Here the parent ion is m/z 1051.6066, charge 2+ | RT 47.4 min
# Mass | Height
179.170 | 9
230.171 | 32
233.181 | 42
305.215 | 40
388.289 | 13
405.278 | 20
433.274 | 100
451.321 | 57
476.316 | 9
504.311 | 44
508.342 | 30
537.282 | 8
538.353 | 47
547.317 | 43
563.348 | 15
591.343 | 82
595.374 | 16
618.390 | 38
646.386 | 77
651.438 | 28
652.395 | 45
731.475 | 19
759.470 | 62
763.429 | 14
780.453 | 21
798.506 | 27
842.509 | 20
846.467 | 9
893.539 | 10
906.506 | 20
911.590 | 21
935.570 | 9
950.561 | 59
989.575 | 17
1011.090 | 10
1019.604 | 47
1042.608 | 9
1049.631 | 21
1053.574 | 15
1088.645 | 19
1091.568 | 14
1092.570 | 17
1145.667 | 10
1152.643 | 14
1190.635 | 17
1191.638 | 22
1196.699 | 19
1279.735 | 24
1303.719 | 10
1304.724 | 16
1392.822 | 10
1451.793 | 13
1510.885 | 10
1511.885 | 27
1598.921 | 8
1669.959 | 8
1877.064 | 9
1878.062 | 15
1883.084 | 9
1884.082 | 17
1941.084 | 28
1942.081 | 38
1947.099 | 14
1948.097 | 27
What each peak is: y(1) +K(+304.21) at 451.32, y(2) +G at 508.34, y(3) +S at 595.37, y(4) +G at 652.40, y(5) +Q at 780.45, y(6) +L at 893.54, y(7) +G at 950.56, y(8) +V at 1049.63, y(9) +F at 1196.70, b(1) +(+304.21)-Q at 433.27, b(2) +N at 547.32, b(3) +V at 646.39, b(4) +I at 759.47, b(5) +M(+15.99) at 906.51, b(6) +F at 1053.57, b(7) +V at 1152.64, y(5)-17 at 763.43, y(10)-64 at 1279.74, y(11)-64 at 1392.82, b(5)-64 at 842.51, b(6)-64 at 989.58, b(7)-64 at 1088.65, b(8)-64 at 1145.67, a(1) at 405.28, a(3) at 618.39, a(4) at 731.48, precursor-64^2 at 1019.60, whole tag at 305.22
First choice: (+304.21)-QNVIM(+15.99)FVGLQGSGK(+304.21) (0.99)
Formula: C81[13C]14H158N20[15N]4O26S; Theoretical neutral mass: 2101.1851 Da; Precursor error: +6.4 ppm

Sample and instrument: This one is from Homo sapiens. Conditions of this sample: material: cells; health: childhood B cell precursor acute lymphoblastic leukemia; extract: soluble protein after heat treatment; fraction: 56. Cleaved with trypsin. Instrument = Q Exactive HF; fragmentation = HCD.